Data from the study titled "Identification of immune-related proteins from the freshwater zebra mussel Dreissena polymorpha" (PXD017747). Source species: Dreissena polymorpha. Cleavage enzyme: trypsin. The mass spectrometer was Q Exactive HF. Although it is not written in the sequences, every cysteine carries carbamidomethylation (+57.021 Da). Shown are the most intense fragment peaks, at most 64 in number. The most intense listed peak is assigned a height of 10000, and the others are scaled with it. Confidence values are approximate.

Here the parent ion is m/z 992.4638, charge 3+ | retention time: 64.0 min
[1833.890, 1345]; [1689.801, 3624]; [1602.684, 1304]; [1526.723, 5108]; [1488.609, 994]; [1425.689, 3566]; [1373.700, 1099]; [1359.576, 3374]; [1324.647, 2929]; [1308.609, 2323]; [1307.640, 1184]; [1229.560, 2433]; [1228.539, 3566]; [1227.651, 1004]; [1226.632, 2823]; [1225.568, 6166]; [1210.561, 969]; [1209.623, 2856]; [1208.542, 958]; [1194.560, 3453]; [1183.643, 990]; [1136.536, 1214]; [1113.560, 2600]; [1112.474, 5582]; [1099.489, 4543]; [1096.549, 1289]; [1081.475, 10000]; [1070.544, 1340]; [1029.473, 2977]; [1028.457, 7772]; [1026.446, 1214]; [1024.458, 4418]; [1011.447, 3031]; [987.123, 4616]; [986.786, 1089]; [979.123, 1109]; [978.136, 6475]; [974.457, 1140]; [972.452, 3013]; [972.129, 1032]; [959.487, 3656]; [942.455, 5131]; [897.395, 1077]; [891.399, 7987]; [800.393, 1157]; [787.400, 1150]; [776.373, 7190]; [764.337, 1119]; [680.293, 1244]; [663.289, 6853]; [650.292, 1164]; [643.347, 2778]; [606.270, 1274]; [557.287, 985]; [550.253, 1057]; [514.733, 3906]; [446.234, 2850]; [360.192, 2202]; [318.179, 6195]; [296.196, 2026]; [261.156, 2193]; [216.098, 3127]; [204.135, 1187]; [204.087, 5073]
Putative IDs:
#1 NTNVLREDK(+43.01)IFNEMEAHDLGCGAGGGK: 0.90
Modified residues: carbamylation on K9; Calculated mass: 2974.3662 Da; Share of listed intensity explained: 53%; Bond coverage: 18 of 26; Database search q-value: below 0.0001; Observed mass: 2974.370 Da; Order not shown by the fragments: N1-T2, N3-D8, G22-A23, G26-K27
Fragment annotation: y(12)-H2O = 1081.475; y(10) = 891.399; y(11) = 1028.457; y(9) = 776.373; y(8) = 663.289; y(4) = 318.179; b(8) = 942.455; y(12) = 1099.489; y(11)++ = 514.733; y(13) = 1228.539; y(14) = 1359.576; b(2) = 216.098; y(11)-NH3 = 1011.447; b(10)-NH3 = 1209.623; y(6) = 446.234; b(10) = 1226.632; b(9) = 1113.560; y(3) = 261.156; y(16) = 1602.684; b(9)-NH3 = 1096.549; y(7) = 606.270; y(14)++ = 680.293; y(2) = 204.135; b(13)-NH3++ = 800.393; b(16)++ = 974.457; b(11) = 1373.700; precursor-NH3+++ = 986.786; y(12)++ = 550.253; y(15) = 1488.609; b(9)++ = 557.287; y(22)-H2O++ = 1208.542